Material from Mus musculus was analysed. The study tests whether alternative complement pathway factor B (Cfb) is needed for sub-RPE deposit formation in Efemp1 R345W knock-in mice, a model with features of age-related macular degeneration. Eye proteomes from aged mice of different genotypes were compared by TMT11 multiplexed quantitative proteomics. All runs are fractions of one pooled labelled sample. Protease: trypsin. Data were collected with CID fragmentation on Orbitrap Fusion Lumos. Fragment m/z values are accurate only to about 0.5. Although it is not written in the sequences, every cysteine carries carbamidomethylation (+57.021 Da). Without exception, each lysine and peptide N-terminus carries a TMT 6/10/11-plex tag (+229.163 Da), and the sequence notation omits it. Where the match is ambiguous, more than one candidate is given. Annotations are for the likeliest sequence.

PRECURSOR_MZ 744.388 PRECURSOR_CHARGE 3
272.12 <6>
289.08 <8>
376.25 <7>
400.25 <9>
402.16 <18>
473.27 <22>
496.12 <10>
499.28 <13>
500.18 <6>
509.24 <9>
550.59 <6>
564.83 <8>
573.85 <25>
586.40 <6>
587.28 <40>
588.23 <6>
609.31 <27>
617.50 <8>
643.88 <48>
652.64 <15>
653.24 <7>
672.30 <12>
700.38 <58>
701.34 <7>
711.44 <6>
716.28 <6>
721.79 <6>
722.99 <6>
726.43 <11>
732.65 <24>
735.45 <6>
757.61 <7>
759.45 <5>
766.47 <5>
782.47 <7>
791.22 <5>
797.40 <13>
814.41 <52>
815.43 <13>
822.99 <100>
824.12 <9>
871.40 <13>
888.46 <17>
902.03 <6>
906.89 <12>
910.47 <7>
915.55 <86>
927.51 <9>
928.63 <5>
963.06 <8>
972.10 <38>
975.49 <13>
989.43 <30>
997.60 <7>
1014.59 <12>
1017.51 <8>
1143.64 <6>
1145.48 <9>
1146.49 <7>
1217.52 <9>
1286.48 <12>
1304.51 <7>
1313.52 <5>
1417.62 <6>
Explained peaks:
y2+ 289.08
y3+ 402.16
y4+ 473.27
y5+ 587.28
y6+ 700.38
y7+ 814.41
y8+ 927.51
y9+ 1014.59
b6+ 759.45
b7+ 888.46
b8+ 1017.51
b8++ 509.24
b9++ 573.85
b10+ 1217.52
b10++ 609.31
b11+ 1304.51
b11++ 652.64
b12+ 1417.62
b13++ 766.47
b14++ 822.99
b16++ 915.55
b17++ 972.10
y2-NH3+ 272.12
y7-NH3+ 797.40
y8-NH3+ 910.47
y9-NH3+ 997.60
b9-H2O++ 564.83
b11-H2O+ 1286.48
b11-H2O++ 643.88
b17-H2O++ 963.06
a8+ 989.43
y9-NH3++ or y9-H2O++ 499.28
b5+ or y12++ 672.30
b16-H2O++ or b16-NH3++ 906.89
y5+ iso1 588.23
y6+ iso1 701.34
y7+ iso1 815.43
y8+ iso1 928.63
Match: LSGGQSEEEASLNLNAINR, secure, 99%
Mods: only the fixed ones
Matched intensity: 79%
Backbone bonds with an ion: 12 of 18
Source protein: Fructose-bisphosphate aldolase C (Aldoc, P05063)
Position in protein: 271-289
Taxon: Mus musculus
Measured neutral mass: 2230.142 Da
Residues whose order the peaks leave open: L1-S6, N18-R19